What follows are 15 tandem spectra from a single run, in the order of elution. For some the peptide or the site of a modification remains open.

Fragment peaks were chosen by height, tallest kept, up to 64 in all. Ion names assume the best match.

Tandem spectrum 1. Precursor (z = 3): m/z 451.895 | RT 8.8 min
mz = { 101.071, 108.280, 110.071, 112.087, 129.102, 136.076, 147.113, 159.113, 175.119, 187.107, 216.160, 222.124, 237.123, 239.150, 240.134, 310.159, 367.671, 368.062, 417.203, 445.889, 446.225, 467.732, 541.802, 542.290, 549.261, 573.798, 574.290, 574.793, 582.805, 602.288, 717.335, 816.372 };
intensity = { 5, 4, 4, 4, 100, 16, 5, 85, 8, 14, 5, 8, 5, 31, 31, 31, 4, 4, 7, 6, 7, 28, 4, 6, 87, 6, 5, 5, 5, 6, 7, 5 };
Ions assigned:
* 175.119 = y1 +R
* 310.159 = y4 2+ +QC(cam)R
* 367.671 = y5 2+ +N(deam)
* 417.203 = y6 2+ +V
* 467.732 = y7 2+ +T
* 549.261 = y8 2+ +Y
* 602.288 = y4-NH3
* 816.372 = y6-NH3
* 239.150 = b2-H2O
* 240.134 = b2-NH3
* 101.071 = a1
* 445.889 = p-H2O 3+
* 446.225 = p-NH3 3+
* 112.087 = imm. R-NH3
* 136.076 = imm. Y
Putative peptide: QKYTVN(deam)QC(cam)RR
Match confidence: probable, 95%
Mods: deamidation on N6 and carbamidomethylation on C8 | Share of listed intensity explained: 50% | Organism: Homo sapiens | Residues the ladder does not order: Q1-K2, Q7-R9

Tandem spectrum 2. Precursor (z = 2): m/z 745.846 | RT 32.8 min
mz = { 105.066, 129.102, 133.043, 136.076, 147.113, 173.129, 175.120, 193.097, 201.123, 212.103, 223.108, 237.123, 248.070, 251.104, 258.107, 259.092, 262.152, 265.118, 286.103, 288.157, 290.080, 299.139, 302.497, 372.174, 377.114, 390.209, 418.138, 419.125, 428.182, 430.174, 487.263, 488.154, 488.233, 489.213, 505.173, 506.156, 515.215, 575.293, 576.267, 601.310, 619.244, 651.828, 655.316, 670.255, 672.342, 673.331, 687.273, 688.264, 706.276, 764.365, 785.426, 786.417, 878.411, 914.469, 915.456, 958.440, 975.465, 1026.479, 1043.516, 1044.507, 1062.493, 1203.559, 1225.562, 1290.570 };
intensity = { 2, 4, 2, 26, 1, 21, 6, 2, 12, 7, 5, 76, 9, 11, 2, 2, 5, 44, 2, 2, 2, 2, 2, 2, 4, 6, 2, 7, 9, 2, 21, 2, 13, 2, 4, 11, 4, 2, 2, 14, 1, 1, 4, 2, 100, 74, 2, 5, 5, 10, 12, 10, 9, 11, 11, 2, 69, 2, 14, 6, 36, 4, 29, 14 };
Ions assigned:
* 175.120 = y1 +R
* 262.152 = y2 +S
* 390.209 = y3 +Q
* 575.293 = y5 +GQ
* 672.342 = y6 +P
* 785.426 = y7 +I
* 914.469 = y8 +E
* 1043.516 = y9 +Q(deam)
* 1203.559 = y10 +C(cam)
* 1290.570 = y11 +S
* 201.123 = b2 +SI
* 288.157 = b3 +S
* 706.276 = b6 +C(cam)Q(deam)E
* 655.316 = y6-NH3
* 1026.479 = y9-NH3
* 430.174 = b4-H2O
* 688.264 = b6-H2O
* 173.129 = a2
* 377.114 = int(SC(cam)Q(deam))
* 419.125 = int(C(cam)Q(deam)E)
* 506.156 = int(SC(cam)Q(deam)E)
* 133.043 = imm. C(cam)
Putative peptide: SISC(cam)Q(deam)EIPGQQSR
Match confidence: probable, 90%
Mods: carbamidomethylation on C4 and deamidation on Q5 | Share of listed intensity explained: 32% | Organism: Homo sapiens | Residues the ladder does not order: S1-I2, G9-Q10

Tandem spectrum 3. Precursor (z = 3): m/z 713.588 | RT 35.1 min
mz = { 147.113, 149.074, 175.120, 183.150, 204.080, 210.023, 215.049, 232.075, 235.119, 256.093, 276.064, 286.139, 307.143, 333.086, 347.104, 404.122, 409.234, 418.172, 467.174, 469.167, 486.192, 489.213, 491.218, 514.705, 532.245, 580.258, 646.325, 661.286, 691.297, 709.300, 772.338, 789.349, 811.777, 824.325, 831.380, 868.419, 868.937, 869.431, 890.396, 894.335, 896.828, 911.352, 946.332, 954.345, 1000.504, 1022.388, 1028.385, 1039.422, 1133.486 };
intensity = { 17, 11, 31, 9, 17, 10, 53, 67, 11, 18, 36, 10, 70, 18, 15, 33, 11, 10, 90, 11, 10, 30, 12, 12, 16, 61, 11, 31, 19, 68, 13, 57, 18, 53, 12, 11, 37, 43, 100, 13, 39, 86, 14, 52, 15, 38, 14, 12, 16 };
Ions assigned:
* 147.113 = y1 +K
* 307.143 = y2 +C(cam)
* 467.174 = y3 +C(cam)
* 580.258 = y4 +L
* 709.300 = y5 +E
* 824.325 = y6 +D
* 911.352 = y7 +S
* 1039.422 = y8 +Q
* 811.777 = y13 2+
* 896.828 = y15 2+ +GI
* 954.345 = y16 2+ +D
* 232.075 = b2 +AC(cam)
* 347.104 = b3 +D
* 404.122 = b4 +G
* 894.335 = y7-NH3
* 1022.388 = y8-NH3
* 204.080 = a2
* 276.064 = int(C(cam)D)
* 286.139 = int(DGI)
* 333.086 = int(C(cam)DG)
Putative peptide: AC(cam)DGINDC(cam)GDQSDELC(cam)C(cam)K with a sodium ion in place of a proton (+21.982 Da); the site is not settled
Match confidence: probable, 90%
Organism: Homo sapiens

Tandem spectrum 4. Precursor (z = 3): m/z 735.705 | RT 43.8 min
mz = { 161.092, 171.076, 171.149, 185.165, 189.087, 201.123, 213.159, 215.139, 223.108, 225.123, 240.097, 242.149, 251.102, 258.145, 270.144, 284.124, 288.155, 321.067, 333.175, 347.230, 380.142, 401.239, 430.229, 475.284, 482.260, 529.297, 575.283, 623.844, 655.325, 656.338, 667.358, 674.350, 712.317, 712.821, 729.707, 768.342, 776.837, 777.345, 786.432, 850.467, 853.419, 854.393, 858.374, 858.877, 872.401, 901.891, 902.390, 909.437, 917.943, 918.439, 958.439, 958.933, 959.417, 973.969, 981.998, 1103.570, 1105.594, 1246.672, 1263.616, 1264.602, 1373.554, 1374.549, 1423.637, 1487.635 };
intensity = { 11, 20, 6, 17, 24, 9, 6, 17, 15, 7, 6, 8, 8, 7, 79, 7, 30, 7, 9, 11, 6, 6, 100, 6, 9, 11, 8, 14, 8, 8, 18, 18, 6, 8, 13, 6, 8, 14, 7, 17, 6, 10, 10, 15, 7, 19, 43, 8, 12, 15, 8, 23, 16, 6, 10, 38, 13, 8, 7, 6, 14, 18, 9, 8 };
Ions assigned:
* 347.230 = y3 +SLK
* 475.284 = y4 +Q
* 850.467 = y7 +DFL
* 1246.672 = y11
* 623.844 = y11 2+
* 667.358 = y12 2+ +S
* 853.419 = y15 2+ +Q(deam)QD
* 917.943 = y16 2+ +E
* 981.998 = y17 2+ +K
* 872.401 = b7
* 959.417 = b8 +S
* 909.437 = y16-NH3 2+
* 225.123 = b2-H2O
* 482.260 = b4-H2O
* 854.393 = b7-H2O
* 215.139 = a2
* 729.707 = p-H2O 3+
* 918.439 = y16 2+ M+1
Putative peptide: ELKEQ(deam)QDSPGNKDFLQSLK
Match confidence: uncertain, 45%
Alternatives: ELKEQQ(deam)DSPGNKDFLQSLK (uncertain, 45%)
The site of the modification is ambiguous.
Organism: Homo sapiens

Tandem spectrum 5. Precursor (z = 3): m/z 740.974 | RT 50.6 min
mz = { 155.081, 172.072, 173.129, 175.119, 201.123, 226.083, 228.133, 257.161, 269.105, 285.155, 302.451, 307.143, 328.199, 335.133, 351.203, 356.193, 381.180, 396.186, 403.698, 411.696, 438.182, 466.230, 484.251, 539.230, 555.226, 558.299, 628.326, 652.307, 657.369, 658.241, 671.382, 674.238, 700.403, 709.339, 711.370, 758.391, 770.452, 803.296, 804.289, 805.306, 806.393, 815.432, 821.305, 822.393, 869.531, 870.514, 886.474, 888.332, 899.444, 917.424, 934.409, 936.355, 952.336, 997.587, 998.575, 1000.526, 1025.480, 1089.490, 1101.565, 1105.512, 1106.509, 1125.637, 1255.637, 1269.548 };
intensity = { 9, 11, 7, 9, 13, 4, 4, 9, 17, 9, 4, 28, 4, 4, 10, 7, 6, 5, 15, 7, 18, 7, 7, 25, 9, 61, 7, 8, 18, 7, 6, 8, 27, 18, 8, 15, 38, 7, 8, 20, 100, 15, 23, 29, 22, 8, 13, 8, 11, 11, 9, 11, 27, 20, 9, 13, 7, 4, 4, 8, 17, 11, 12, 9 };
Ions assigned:
* 307.143 = y2 +C(cam)K
* 438.182 = y3 +M
* 539.230 = y4 +T
* 652.307 = y5 +L
* 709.339 = y6 +G
* 806.393 = y7 +P
* 403.698 = y7 2+
* 1106.509 = y10 +GN(deam)Q
* 1269.548 = y11 +Y
* 269.105 = b2 +MH
* 674.238 = b6
* 821.305 = b7 +F
* 952.336 = b8 +M
* 917.424 = y8-NH3
* 803.296 = b7-H2O
* 804.289 = b7-NH3
Putative peptide: MHSM(ox)NGFMYGN(deam)QPGLTMC(cam)K
Match confidence: favoured, 80%
Alternatives: MHSMNGFM(ox)YGN(deam)QPGLTMC(cam)K (outside chance, 5%); MHSMNGFM(ox)YGNQ(deam)PGLTMC(cam)K (outside chance, 5%)
The site of the modification is ambiguous.
Organism: Homo sapiens

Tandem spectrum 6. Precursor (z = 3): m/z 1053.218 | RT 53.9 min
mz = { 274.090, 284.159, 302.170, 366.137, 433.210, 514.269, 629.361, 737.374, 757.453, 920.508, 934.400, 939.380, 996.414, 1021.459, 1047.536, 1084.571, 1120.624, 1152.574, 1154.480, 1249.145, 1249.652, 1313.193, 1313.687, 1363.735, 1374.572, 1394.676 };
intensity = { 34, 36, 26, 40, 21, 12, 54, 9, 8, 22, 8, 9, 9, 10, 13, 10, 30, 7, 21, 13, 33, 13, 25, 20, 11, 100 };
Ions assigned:
* 629.361 = y6
* 757.453 = y7 +K
* 920.508 = y8 +Y
* 1120.624 = y10 +SI
* 1363.735 = y12 +DK
* 1249.145 = y22 2+
* 302.170 = b3 +TTV
* 433.210 = b4 +M
* 1313.193 = b23 2+
* 284.159 = b3-H2O
* 514.269 = b5-H2O
* 1249.652 = y22 2+ M+1
* 1313.687 = b23 2+ M+1
Putative peptide: TTVMVKN(deam)EDSLVFVQTDKSIYKPGQTVK picked at isotope +1
Match confidence: favoured, 65%
Alternatives: TTVMVKNEDSLVFVQ(deam)TDKSIYKPGQTVK picked at isotope +1 (outside chance, 15%); TTVMVKN(deam)EDSLVFVQ(deam)TDKSIYKPGQTVK (outside chance, 5%)
The 1 Da shift has two readings: isotope or deamidation.
Organism: Homo sapiens

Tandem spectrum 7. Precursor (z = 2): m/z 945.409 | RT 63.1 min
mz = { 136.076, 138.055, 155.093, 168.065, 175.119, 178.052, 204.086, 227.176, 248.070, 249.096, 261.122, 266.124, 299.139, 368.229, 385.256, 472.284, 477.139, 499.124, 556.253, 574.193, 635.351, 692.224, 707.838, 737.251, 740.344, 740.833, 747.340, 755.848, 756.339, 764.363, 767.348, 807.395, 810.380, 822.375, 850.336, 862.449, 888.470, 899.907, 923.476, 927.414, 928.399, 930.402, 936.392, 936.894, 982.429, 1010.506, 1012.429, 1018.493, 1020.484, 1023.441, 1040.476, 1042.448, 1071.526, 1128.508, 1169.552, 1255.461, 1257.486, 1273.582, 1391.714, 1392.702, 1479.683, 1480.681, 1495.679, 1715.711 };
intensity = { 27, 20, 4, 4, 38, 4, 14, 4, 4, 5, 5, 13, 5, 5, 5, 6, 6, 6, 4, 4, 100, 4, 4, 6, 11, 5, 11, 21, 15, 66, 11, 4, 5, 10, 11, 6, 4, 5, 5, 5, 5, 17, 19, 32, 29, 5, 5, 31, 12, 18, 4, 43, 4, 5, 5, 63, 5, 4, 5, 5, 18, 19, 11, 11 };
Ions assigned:
* 175.119 = y1 +R
* 385.256 = y3 +PL
* 472.284 = y4 +S
* 635.351 = y5 +Y
* 1040.476 = y9
* 764.363 = y13 2+
* 248.070 = b2 +SC(cam)
* 477.139 = b4 +DN
* 574.193 = b5 +P
* 737.251 = b6 +Y
* 850.336 = b7 +I
* 1255.461 = b11
* 1715.711 = b15
* 368.229 = y3-NH3
* 1023.441 = y9-NH3
* 755.848 = y13-NH3 2+
* 936.894 = p-NH3 2+
* 261.122 = int(PY)
* 136.076 = imm. Y
Putative peptide: SC(cam)DNPYIPNGDYSPLR plus a sodium ion in place of a proton (+21.982 Da), site not determined
Match confidence: probable, 90%
Organism: Homo sapiens

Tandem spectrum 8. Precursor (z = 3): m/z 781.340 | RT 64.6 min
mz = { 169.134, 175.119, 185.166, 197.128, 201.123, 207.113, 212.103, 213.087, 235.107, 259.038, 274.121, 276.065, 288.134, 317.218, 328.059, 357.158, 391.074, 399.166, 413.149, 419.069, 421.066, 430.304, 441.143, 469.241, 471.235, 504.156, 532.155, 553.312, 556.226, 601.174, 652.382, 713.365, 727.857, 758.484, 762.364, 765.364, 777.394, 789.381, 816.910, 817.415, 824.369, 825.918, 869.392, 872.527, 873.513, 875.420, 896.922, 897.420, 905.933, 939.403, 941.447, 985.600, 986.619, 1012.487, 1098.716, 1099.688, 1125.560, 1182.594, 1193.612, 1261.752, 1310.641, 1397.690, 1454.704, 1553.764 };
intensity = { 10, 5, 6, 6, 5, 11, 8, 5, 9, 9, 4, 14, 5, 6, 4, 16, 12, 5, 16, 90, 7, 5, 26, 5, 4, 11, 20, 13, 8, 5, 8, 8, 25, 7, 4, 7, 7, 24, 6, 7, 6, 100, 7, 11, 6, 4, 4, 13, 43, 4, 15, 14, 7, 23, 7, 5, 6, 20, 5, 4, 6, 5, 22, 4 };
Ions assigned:
* 553.312 = y4
* 652.382 = y5 +V
* 941.447 = y7 +C(cam)E
* 471.235 = y7 2+
* 1012.487 = y8 +A
* 1125.560 = y9 +L
* 1182.594 = y10 +G
* 1310.641 = y11 +Q
* 1397.690 = y12 +S
* 1454.704 = y13 +G
* 727.857 = y13 2+
* 1553.764 = y14 +V
* 777.394 = y14 2+
* 825.918 = y15 2+ +P
* 905.933 = y16 2+ +C(cam)
* 259.038 = b2 +C(pyrocam)D
* 419.069 = b3 +C(cam)
* 532.155 = b4 +I
* 816.910 = y15-H2O 2+
* 817.415 = y15-NH3 2+
* 896.922 = y16-H2O 2+
* 897.420 = y16-NH3 2+
* 391.074 = a3
* 504.156 = a4
* 169.134 = int(PV-CO)
* 197.128 = int(PV)
* 274.121 = int(C(cam)I)
* 276.065 = int(DC(cam))
* 357.158 = int(C(cam)PV)
* 469.241 = int(PVGSQ)
Putative peptide: C(pyrocam)DC(cam)IC(cam)PVGSQGLAC(cam)EVSYRK
Match confidence: favoured, 75%

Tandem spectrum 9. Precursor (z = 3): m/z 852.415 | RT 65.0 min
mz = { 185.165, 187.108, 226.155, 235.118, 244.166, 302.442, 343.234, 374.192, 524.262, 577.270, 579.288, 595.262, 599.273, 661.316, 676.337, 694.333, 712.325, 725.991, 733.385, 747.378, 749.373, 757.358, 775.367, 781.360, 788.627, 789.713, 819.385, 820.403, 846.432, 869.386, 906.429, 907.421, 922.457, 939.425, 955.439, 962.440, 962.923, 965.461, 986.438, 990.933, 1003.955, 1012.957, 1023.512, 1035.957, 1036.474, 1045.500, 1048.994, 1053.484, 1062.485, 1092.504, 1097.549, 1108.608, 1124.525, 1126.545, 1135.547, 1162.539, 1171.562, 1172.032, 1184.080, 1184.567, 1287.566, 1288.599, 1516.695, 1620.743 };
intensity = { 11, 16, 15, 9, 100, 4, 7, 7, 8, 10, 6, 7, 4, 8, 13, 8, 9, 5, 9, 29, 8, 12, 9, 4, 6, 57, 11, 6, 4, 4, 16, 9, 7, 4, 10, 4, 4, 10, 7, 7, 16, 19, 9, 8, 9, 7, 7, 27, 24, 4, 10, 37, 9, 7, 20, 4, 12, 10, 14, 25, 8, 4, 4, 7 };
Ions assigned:
* 747.378 = y6
* 374.192 = y6 2+
* 907.421 = y7 +C(cam)
* 1036.474 = y8 +E
* 1620.743 = y13
* 939.425 = y15 2+ +Q(deam)Q
* 1012.957 = y16 2+ +F
* 1184.080 = y19 2+ +KTI
* 789.713 = y19 3+
* 1288.599 = y10-H2O
* 1003.955 = y16-H2O 2+
Putative peptide: TSKTIFQ(deam)QISNNREC(cam)IMQNNK
Match confidence: outside chance, 20%
Alternatives: TSKTIFQQ(deam)ISNNREC(cam)IMQNNK (outside chance, 15%)
The site of the modification is ambiguous.

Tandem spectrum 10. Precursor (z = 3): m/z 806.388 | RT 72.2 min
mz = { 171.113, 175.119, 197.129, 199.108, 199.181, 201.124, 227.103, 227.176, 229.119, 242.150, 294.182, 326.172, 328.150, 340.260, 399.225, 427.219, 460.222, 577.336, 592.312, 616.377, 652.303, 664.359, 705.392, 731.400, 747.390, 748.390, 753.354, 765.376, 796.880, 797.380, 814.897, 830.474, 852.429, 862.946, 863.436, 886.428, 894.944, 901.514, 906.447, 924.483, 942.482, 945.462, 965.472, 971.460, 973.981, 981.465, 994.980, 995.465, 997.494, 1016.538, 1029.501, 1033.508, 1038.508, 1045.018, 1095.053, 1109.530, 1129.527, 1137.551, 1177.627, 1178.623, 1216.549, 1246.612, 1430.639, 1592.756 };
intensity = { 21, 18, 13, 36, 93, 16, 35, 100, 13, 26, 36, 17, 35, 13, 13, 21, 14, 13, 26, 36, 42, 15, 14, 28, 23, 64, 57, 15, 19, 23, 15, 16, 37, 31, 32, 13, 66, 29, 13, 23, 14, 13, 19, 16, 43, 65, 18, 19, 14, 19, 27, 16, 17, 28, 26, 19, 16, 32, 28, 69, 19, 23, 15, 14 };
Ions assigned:
* 175.119 = y1 +R
* 652.303 = y5
* 753.354 = y6 +T
* 852.429 = y7 +V
* 981.465 = y8 +E
* 1137.551 = y10 +GV
* 592.312 = b6-H2O
* 705.392 = b7-H2O
Putative peptide: Q(deam)GPVNLLSDPEQ(deam)GVEVTGQYER
Match confidence: outside chance, 35%
Alternatives: QGPVN(deam)LLSDPEQ(deam)GVEVTGQYER (outside chance, 25%); QGPVNLLSDPEQ(deam)GVEVTGQYER picked at isotope +1 (outside chance, 15%); QGPVN(deam)LLSDPEQGVEVTGQYER picked at isotope +1 (outside chance, 10%)

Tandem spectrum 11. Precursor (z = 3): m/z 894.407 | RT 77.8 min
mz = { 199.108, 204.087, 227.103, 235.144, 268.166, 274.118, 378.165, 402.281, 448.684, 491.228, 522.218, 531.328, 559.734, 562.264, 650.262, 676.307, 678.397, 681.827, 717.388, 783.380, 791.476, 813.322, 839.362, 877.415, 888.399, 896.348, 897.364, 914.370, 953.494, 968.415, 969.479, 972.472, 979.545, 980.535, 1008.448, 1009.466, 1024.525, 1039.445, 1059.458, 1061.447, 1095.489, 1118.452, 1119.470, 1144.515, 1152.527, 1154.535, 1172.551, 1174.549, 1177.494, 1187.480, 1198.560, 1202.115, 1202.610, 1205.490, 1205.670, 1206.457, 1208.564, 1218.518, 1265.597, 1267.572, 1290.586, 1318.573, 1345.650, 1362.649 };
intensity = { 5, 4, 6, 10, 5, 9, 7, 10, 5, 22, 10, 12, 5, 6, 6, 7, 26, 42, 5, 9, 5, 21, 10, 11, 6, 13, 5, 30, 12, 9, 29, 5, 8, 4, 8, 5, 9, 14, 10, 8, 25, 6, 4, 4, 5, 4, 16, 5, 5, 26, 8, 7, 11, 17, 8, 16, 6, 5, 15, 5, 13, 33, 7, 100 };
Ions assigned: -
Putative peptide: no reliable match

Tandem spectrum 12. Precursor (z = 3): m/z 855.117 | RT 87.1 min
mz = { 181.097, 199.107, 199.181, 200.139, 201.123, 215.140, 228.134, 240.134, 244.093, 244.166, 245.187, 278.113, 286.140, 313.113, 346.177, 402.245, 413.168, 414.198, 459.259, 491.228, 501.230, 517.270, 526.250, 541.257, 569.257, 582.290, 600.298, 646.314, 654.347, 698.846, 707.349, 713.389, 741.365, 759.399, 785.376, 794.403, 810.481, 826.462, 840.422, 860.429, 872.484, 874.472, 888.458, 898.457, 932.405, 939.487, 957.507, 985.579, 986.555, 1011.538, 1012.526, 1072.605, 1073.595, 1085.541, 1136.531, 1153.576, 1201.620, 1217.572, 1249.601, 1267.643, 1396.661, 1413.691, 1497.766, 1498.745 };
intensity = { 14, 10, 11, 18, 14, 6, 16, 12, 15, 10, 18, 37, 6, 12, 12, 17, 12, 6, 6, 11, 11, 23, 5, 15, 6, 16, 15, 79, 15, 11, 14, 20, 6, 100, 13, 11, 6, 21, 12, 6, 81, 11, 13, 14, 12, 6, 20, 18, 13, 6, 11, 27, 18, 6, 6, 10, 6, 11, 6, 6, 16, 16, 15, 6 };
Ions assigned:
* 245.187 = y2 +LL
* 286.140 = b3 +AVD
* 414.198 = b4 +Q
* 501.230 = b5 +S
* 600.298 = b6 +V
* 713.389 = b7 +L
* 826.462 = b8 +L
* 957.507 = b9 +M
* 1497.766 = b14
* 860.429 = y16-H2O 2+
* 582.290 = b6-H2O
* 1012.526 = b20-H2O 2+
Putative peptide: AVDQSVLLMKPDAELSASSVYNLL
Match confidence: probable, 90%
Mods: none | Share of listed intensity explained: 16% | Organism: Homo sapiens | Residues the ladder does not order: A1-D3, K10-E14, L15-N22

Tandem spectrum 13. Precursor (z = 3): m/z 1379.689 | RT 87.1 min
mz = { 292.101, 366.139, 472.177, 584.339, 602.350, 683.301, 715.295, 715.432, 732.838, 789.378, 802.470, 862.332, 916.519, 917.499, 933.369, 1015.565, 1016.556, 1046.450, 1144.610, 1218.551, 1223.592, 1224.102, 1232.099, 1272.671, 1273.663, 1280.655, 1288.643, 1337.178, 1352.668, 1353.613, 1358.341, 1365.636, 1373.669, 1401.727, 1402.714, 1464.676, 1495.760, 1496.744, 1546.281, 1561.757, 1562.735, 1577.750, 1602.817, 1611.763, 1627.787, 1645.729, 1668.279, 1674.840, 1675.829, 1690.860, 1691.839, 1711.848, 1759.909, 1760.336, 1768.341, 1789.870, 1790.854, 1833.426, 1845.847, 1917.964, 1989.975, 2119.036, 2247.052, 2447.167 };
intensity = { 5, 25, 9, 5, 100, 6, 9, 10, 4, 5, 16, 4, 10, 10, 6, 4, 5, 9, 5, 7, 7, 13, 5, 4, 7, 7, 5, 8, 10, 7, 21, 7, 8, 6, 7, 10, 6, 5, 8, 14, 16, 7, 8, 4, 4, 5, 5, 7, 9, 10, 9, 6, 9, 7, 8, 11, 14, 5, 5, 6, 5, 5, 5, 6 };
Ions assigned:
* 602.350 = y6
* 715.432 = y7 +L
* 802.470 = y8 +S
* 917.499 = y9 +N(deam)
* 1016.556 = y10 +V
* 1144.610 = y11 +Q
* 1273.663 = y12 +E
* 1402.714 = y13 +E
* 1562.735 = y14 +C(cam)
* 1675.829 = y15 +I
* 1790.854 = y16 +D
* 1989.975 = y18 +AK
* 2119.036 = y19 +E
* 2247.052 = y20 +Q
* 2447.167 = y22 +SL
* 1224.102 = y22 2+
* 1280.655 = y23 2+ +I
* 1337.178 = y24 2+ +L
* 1495.760 = y27 2+ +AFV
* 1546.281 = y28 2+ +T
* 1602.817 = y29 2+ +L
* 1711.848 = y31 2+ +M(ox)A
* 1833.426 = y33 2+ +KD
* 472.177 = b4
* 715.295 = b6 +KD
* 862.332 = b7 +M(ox)
* 933.369 = b8 +A
* 1046.450 = b9 +L
* 1218.551 = b11 +TA
* 1365.636 = b12 +F
* 683.301 = b12 2+
* 1464.676 = b13 +V
* 732.838 = b13 2+
* 1577.750 = b14 +L
* 789.378 = b14 2+
* 1690.860 = b15 +I
* 1668.279 = b29 2+
* 1768.341 = b31 2+ +SL
* 584.339 = y6-H2O
* 1358.341 = p-CH4SO 3+
* 1373.669 = p-H2O 3+
Putative peptide: NNNEKDM(ox)ALTAFVLISLQEAKDIC(cam)EEQVN(deam)SLPGSITK
Match confidence: uncertain, 60%
Alternatives: NNNEKDM(ox)ALTAFVLISLQ(deam)EAKDIC(cam)EEQVNSLPGSITK (outside chance, 20%); NNNEKDM(ox)ALTAFVLISLQEAKDIC(cam)EEQ(deam)VNSLPGSITK (outside chance, 15%)
The site of the modification is ambiguous.
Organism: Homo sapiens

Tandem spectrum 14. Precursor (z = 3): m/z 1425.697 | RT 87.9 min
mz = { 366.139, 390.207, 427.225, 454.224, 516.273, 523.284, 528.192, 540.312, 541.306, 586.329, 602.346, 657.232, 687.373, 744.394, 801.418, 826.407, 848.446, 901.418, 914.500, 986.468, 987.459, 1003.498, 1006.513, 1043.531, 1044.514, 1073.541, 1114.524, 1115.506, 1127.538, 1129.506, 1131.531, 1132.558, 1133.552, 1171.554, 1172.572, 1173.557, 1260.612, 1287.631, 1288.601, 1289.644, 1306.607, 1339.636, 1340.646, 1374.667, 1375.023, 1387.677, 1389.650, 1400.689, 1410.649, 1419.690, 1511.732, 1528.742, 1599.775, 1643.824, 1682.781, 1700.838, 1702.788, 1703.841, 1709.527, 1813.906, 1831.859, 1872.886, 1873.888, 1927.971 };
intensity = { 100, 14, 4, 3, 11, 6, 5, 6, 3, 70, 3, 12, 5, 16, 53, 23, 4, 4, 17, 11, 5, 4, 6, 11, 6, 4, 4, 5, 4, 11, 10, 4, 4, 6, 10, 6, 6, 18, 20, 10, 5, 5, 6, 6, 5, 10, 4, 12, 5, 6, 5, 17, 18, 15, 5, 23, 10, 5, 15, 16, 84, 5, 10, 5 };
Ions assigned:
* 390.207 = y3 +QSR
* 586.329 = y5 +PV
* 687.373 = y6 +T
* 744.394 = y7 +G
* 801.418 = y8 +G
* 914.500 = y9 +L
* 1043.531 = y10 +E
* 1172.572 = y11 +E
* 1287.631 = y12 +D
* 1400.689 = y13 +L
* 1528.742 = y14 +Q
* 1599.775 = y15 +A
* 1700.838 = y16 +T
* 1813.906 = y17 +L
* 427.225 = b4
* 540.312 = b5 +I
* 1003.498 = b8 +YNW
* 1132.558 = b9 +Q(deam)
* 1260.612 = b11 +GA
* 1511.732 = y14-NH3
* 1340.646 = y26-H2O 2+
* 523.284 = b5-NH3
* 986.468 = b8-NH3
* 1114.524 = b9-H2O
* 1115.506 = b9-NH3
* 1171.554 = b10-H2O
* 1419.690 = p-NH3 3+
* 1133.552 = b9 M+1
Putative peptide: QGQIIYNWQ(deam)GAQSTQDEVAASAILTAQLDEELGGTPVQSR picked at isotope +1
Match confidence: outside chance, 30%
Alternatives: QGQIIYNWQ(deam)GAQ(deam)STQDEVAASAILTAQLDEELGGTPVQSR (outside chance, 25%); QGQIIYN(deam)WQGAQ(deam)STQDEVAASAILTAQLDEELGGTPVQSR (outside chance, 20%); QGQIIYNWQGAQSTQ(deam)DEVAASAILTAQLDEELGGTPVQSR picked at isotope +1 (outside chance, 5%)

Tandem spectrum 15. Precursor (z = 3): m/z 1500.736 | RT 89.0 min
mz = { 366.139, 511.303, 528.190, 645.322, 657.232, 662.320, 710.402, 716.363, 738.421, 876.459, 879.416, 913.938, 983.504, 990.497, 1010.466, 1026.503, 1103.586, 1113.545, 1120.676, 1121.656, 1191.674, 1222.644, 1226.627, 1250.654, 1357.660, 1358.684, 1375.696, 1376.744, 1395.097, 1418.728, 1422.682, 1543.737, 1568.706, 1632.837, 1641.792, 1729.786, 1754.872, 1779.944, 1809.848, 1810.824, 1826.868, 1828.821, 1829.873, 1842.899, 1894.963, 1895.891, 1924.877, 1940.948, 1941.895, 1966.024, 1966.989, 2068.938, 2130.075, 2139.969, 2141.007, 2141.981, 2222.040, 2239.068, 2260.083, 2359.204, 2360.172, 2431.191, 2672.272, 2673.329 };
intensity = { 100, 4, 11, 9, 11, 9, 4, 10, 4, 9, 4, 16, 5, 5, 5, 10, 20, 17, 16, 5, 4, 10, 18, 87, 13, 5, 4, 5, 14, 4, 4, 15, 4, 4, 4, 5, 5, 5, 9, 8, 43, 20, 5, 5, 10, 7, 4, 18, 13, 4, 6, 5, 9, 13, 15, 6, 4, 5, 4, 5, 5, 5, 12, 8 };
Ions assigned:
* 511.303 = y4
* 738.421 = y6 +NL
* 1026.503 = y8 +C(cam)Q
* 1113.545 = y9 +S
* 1226.627 = y10 +L
* 1357.660 = y11 +M
* 1543.737 = y12 +W
* 1729.786 = y14 +GE
* 1826.868 = y15 +P
* 913.938 = y15 2+
* 1940.948 = y16 +N
* 2068.938 = y17 +Q
* 2139.969 = y18 +A
* 2239.068 = y19 +V
* 1754.872 = y30 2+
* 662.320 = b5
* 876.459 = b7 +TI
* 990.497 = b8 +N
* 1103.586 = b9 +L
* 1250.654 = b10 +F
* 1418.728 = b12 +PA
* 1779.944 = b15 +TLF
* 1894.963 = b16 +D
* 1966.024 = b17 +A
* 983.504 = b17 2+
* 2260.083 = b19 +YM
* 2359.204 = b20 +V
* 2672.272 = b23 +AQN
* 1809.848 = y15-NH3
* 2222.040 = y19-NH3
* 645.322 = int(PATLFD)
Putative peptide: NYRIDTINLFPATLFDAYMVAQNPGEWMLSC(cam)QNLNHLK picked at isotope +2
Match confidence: favoured, 80%
Alternatives: NYRIDTINLFPATLFDAYMVAQN(deam)PGEWMLSC(cam)QNLNHLK picked at isotope +1 (outside chance, 20%)
The 1 Da shift has two readings: isotope or deamidation.
Organism: Homo sapiens

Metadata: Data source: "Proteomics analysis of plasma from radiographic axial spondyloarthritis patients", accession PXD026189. Derived from Homo sapiens. The sample: material: depleted plasma; time: baseline; treatment: none (pre-treatment); clinical group: axial spondyloarthritis, non-responder. Proteolytic enzyme: trypsin. Instrument of acquisition: Q Exactive HF.